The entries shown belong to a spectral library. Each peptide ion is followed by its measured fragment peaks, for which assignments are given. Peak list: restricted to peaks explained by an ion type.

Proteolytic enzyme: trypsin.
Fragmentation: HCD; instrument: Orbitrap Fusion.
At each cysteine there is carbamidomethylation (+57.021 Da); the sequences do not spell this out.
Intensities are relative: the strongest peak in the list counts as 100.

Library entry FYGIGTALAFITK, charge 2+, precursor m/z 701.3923
BEGIN PEAKS
"129.102","5" (y1-H2O)
"130.086","3" (y1-NH3)
"136.075","53" (immonium Y)
"143.118","9" (int. GI-CO)
"147.112","6" (y1)
"171.113","2" (int. GI)
"185.128","2" (int. AL)
"197.128","2" (int. IT-H2O)
"215.139","2" (int. IT)
"221.092","5" (int. YG)
"228.134","2" (int. GIG)
"230.150","2" (y2-H2O)
"233.165","2" (int. FI-CO)
"248.160","15" (y2)
"256.165","2" (int. ALA)
"261.159","2" (int. FI)
"283.144","100" (a2)
"311.139","35" (b2)
"332.196","3" (int. LAF)
"343.198","3" (int. IGTA)
"361.244","10" (y3)
"368.160","57" (b3)
"403.234","2" (int. ALAF)
"433.244","2" (int. AFIT)
"508.313","15" (y4)
"579.350","10" (y5)
"692.434","9" (y6)
"763.470","7" (y7)
"864.518","6" (y8)
"903.527","4" (y9-H2O)
"921.539","38" (y9)
"1034.623","5" (y10)
"1073.632","3" (y11-H2O)
"1091.644","29" (y11)
"1254.707","2" (y12)
END PEAKS
Conf.: 99%

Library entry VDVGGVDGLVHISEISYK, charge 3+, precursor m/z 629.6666
BEGIN PEAKS
"187.107","64" (a2)
"215.102","88" (b2)
"310.176","31" (y2)
"397.208","39" (y3)
"480.245","24" (y8-NH3^2)
"726.364","28" (y6)
"787.412","100" (y15^2)
"836.945","38" (y16^2)
"837.448","48" (y16^2 iso1)
"839.450","41" (y7)
"894.459","26" (y17^2)
"976.510","72" (y8)
"1075.575","38" (y9)
END PEAKS
Conf.: 99%